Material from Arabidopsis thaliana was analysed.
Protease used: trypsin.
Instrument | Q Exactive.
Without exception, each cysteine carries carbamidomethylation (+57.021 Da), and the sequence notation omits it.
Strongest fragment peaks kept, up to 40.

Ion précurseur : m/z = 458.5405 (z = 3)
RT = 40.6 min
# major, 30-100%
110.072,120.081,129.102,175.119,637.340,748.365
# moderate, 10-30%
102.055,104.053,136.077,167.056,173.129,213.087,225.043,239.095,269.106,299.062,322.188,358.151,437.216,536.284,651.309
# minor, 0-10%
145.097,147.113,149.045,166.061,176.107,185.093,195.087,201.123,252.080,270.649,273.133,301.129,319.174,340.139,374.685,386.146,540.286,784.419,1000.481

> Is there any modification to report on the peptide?
No, there is none to report.

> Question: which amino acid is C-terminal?
That is arginine (R).

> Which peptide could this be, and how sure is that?
MHYGHPDVFDR
Est. probability: 99%
Alternatives: -

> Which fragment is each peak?
imm(M) (104.053), imm(H) (110.072), imm(F) (120.081), imm(Y) (136.077), y1 (175.119), internal PD-CO (185.093), internal GH (195.087), internal PD (213.087), b2 (269.106), internal HY-CO (273.133), internal HY (301.129), internal HYG (358.151), y6^2+ (374.685), y3 (437.216), y4 (536.284), y5 (651.309), y6 (748.365)

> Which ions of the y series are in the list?
y1, y3, y4, y5 and y6.

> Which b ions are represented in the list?
b2.